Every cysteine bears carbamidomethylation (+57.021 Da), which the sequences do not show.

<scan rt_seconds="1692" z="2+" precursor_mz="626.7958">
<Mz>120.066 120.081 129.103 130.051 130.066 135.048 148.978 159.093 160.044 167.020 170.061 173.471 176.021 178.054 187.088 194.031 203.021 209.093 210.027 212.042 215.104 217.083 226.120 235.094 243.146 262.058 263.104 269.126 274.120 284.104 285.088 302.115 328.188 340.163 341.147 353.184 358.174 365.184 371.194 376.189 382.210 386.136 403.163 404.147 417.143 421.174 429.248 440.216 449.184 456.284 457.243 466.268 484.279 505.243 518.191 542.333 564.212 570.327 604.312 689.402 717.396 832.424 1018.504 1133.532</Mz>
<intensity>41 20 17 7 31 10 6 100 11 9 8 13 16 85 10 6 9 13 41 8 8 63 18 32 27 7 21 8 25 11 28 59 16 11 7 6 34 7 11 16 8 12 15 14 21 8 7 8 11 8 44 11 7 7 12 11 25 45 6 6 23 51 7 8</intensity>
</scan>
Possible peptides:
#1 NKDVIFDWDT | 99%
PTMs: none; Monoisotopic mass: 1251.5772 Da; Explained intensity: 64%; Bond coverage: 8 of 9; Protein's organism: Kuenenia stuttgartiensis; Order not shown by the fragments: N1-K2
Ion assignments: 159.093 -> imm. W, 217.083 -> y(2)-H2O, 302.115 -> int. DW, 832.424 -> b(7), 570.327 -> b(5), 457.243 -> b(4), 120.066 -> y(1), 358.174 -> b(3), 235.094 -> y(2), 243.146 -> b(2), 274.120 -> int. DW-CO, 564.212 -> int. FDWD, 717.396 -> b(6), 263.104 -> int. FD, 417.143 -> int. DWD, 120.081 -> imm. F, 226.120 -> b(2)-NH3, 328.188 -> int. DVI, 376.189 -> int. IFD, 403.163 -> y(3)-H2O, 518.191 -> y(4)-H2O, 340.163 -> b(3)-H2O, 449.184 -> int. FDW, 542.333 -> a(5), 1133.532 -> b(9), 456.284 -> int. KDVI, 215.104 -> int. DV, 421.174 -> y(3), 440.216 -> b(4)-NH3, 429.248 -> a(4), 341.147 -> b(3)-NH3, 1018.504 -> b(8), 689.402 -> a(6)

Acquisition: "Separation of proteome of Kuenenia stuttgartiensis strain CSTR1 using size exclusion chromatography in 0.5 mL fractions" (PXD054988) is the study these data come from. Organism of origin: Candidatus Kuenenia stuttgartensis. Sample details: run type: fraction series; strain: CSTR1; material: cell extract; extract: size exclusion fraction F17 (0.5 mL); fraction: F17. The digesting enzyme was trypsin. Mass spectrometer Orbitrap Fusion, fragmentation HCD.